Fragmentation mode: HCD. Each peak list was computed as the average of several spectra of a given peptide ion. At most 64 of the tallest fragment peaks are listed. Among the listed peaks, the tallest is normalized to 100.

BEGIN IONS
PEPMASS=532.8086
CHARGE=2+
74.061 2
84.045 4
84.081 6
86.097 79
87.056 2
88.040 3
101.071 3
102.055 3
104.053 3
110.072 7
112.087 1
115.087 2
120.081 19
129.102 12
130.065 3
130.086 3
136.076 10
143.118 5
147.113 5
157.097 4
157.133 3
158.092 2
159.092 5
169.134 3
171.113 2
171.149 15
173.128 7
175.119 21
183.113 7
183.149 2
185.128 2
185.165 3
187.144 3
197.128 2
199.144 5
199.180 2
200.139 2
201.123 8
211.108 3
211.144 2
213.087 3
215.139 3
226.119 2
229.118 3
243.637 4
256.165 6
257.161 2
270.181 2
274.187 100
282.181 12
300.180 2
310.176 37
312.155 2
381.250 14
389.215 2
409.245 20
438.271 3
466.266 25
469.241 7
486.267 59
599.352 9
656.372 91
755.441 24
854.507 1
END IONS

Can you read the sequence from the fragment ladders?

At charge 2+, a precursor m/z of 532.8086 gives a neutral mass of 1063.603 Da.

y ions in order from the C-terminus, measured from water plus a proton (19.018):
y1 175.119: +156.101 = R
y2 274.187: +99.068 = V
y3 389.215: +115.028 = D
y4 486.267: +97.052 = P
y5 599.352: +113.085 = L/I
y6 656.372: +57.020 = G
y7 755.441: +99.069 = V
y8 854.507: +99.066 = V
From: last y ion; to: whole peptide (MH+); difference: 210.10 = a gap, not read here

b ladder as read from the N-terminus, with a proton (1.007) as the base:
b ion 211.108: +210.101 = a gap, not read here
b ion 310.176: +99.068 = V
b ion 409.245: +99.069 = V
b ion 466.266: +57.021 = G

Sequence with mass gaps: (210.101 Da)VVGLPDVR. L stands for leucine or isoleucine, which have the same mass.

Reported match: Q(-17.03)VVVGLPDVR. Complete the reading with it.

Q(-17.03)V weighs 210.100, for the gap of 210.101.
Total: 1063.603 Da calculated, 1063.603 Da from the precursor.

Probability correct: 0.99
Annotated peaks: a1 = 84.05, imm L/I = 86.10, imm D = 88.04, imm R-NH3 = 112.09, VG-CO internal = 129.10, GL-CO internal = 143.12, VG internal = 157.10, y1-NH3 = 158.09, GL internal = 171.11, VV-CO internal = 171.15, y1 = 175.12, a2 = 183.11, LP-CO internal = 183.15, VV internal = 199.14, b2 = 211.11, LP internal = 211.14, PD internal = 213.09, VVG internal = 256.17, y2-NH3 = 257.16, VGL internal = 270.18, y2 = 274.19, a3 = 282.18, y5^2 = 300.18, b3 = 310.18, PDV internal = 312.16, a4 = 381.25, y3 = 389.22, b4 = 409.25, a5 = 438.27, b5 = 466.27, y4-NH3 = 469.24, y4 = 486.27, y5 = 599.35, y6 = 656.37, y7 = 755.44, y8 = 854.51